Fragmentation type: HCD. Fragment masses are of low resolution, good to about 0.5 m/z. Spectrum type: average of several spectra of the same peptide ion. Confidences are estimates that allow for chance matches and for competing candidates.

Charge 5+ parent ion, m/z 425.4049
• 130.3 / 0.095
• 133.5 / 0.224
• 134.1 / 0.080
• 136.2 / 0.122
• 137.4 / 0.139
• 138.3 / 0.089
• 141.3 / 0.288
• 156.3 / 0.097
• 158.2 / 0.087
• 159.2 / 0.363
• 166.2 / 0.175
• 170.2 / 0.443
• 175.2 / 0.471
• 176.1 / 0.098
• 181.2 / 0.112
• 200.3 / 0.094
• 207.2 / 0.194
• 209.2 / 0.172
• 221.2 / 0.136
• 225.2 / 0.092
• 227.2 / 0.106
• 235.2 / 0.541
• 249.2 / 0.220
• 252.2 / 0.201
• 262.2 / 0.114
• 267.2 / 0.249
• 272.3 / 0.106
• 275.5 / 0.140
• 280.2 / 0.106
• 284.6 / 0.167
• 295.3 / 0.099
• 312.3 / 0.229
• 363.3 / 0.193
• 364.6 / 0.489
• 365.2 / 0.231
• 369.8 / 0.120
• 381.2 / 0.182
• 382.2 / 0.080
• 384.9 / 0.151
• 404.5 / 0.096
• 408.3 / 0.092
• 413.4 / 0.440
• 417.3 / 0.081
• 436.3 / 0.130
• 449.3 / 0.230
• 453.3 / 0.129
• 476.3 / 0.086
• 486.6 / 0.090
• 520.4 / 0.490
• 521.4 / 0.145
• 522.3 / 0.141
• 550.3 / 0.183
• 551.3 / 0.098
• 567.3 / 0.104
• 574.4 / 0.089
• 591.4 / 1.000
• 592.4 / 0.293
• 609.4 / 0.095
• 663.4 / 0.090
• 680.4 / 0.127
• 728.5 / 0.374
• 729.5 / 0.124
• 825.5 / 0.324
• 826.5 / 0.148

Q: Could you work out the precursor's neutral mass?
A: Result 2121.988 Da; calc: (m/z − 1.00728) × 5.

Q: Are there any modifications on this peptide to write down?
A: No modifications to list.

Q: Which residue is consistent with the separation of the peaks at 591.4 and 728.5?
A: The residue mass of histidine (H) is 137.1, which matches the gap of 137.1.

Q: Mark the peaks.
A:
  175.2 y1 +R
  312.3 y2 +H
  449.3 y3 +H
  520.4 y4 +A
  591.4 y5 +A
  728.5 y6 +H
  825.5 y7 +P
  413.4 y7 2+
  680.4 b5
  158.2 y1-NH3
  295.3 y2-NH3
  574.4 y5-NH3
  663.4 b5-NH3
  272.3 a2
  159.2 imm. W
  521.4 y4 iso1
  592.4 y5 iso1
  729.5 y6 iso1
  826.5 y7 iso1

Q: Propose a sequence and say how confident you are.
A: LWEHNLQDDFPHAAHHR
Confidence: 99%
Alternatives: none